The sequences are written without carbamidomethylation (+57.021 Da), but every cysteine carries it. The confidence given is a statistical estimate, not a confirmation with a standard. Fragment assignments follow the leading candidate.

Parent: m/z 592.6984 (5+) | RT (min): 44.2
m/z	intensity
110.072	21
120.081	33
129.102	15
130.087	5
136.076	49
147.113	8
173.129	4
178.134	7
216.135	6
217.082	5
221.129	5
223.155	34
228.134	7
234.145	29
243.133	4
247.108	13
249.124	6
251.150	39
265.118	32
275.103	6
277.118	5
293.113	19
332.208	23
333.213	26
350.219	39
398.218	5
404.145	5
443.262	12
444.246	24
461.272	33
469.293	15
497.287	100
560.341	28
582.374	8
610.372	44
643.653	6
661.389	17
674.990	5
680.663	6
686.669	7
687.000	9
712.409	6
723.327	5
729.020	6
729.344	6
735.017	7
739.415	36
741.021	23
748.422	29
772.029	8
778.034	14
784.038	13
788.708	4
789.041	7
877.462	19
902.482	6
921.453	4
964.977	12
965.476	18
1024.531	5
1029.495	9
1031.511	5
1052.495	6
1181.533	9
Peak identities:
- 497.287: b4
- 136.076: imm(Y)
- 610.372: b5
- 251.150: b2
- 350.219: b3
- 739.415: b6
- 223.155: a2
- 461.272: y4
- 120.081: imm(F)
- 265.118: internal EY-CO
- 234.145: y2
- 748.422: y7
- 560.341: y5
- 333.213: y3
- 444.246: y4-NH3
- 741.021: y19 3+
- 332.208: b3-H2O
- 110.072: imm(H)
- 293.113: internal EY
- 877.462: y8
- 965.476: y17 2+ isotope
- 661.389: y6
- 469.293: a4
- 129.102: y1-H2O
- 784.038: y20 3+
- 964.977: y17 2+
- 443.262: y4-H2O
- 687.000: y18 3+ isotope
- 1029.495: y18 2+
- 582.374: a5
- 147.113: y1
- 228.134: internal VQ
- 686.669: y18 3+
- 275.103: internal EY-H2O
- 902.482: b7
- 216.135: y2-H2O
- 643.653: y17 3+
- 249.124: internal TF
- 221.129: internal TF-CO
- 1024.531: y9
- 130.087: y1-NH3
- 1031.511: b8
- 277.118: internal FE
- 217.082: internal ES
- 921.453: y16 2+
- 243.133: internal LE
Proposed sequence: HIVFLEYESSEKEKDTFESTVQVSK
Match confidence: firm, 99%
Calculated monoisotopic mass: 2958.4498 Da
Precursor error: +1.9 ppm
Matched intensity: 88%
From protein: Phosphatidylinositol-3,5-bisphosphate 3-phosphatase MTMR14 (MTMR14, Q8NCE2)
Position in protein: 88-112
Species: Homo sapiens

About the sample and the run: The sample derives from Homo sapiens. The protein sample was treated with trypsin for digestion. Spectra were acquired by HCD fragmentation.